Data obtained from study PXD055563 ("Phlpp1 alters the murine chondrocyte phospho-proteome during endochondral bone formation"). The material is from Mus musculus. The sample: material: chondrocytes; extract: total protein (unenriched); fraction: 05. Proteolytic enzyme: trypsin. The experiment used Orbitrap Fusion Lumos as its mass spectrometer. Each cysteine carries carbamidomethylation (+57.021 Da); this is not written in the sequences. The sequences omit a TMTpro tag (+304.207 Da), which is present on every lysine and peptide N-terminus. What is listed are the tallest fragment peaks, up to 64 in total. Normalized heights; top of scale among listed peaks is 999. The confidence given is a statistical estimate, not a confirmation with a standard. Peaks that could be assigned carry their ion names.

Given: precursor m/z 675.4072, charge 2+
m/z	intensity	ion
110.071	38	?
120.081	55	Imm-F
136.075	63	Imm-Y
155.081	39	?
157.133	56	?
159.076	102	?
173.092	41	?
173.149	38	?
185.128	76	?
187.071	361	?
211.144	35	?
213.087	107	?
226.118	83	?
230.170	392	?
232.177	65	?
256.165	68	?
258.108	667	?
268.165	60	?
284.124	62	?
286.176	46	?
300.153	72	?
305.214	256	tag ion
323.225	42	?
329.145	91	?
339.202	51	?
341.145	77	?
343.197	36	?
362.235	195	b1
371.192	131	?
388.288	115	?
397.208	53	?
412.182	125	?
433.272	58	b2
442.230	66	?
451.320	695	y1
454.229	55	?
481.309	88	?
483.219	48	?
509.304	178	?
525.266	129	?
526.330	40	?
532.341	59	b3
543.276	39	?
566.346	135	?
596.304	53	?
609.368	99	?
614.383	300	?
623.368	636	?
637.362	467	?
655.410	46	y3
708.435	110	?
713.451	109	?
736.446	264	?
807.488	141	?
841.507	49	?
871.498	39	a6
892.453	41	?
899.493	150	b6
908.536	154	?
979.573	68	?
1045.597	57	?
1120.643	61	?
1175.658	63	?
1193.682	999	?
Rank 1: GAVYGFK [90%]
Mods: only the fixed ones
Error: -0.1 ppm
Share of listed intensity explained: 18%
Backbone bonds with an ion: 5 of 6
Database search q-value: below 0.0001
Order not shown by the fragments: G5-F6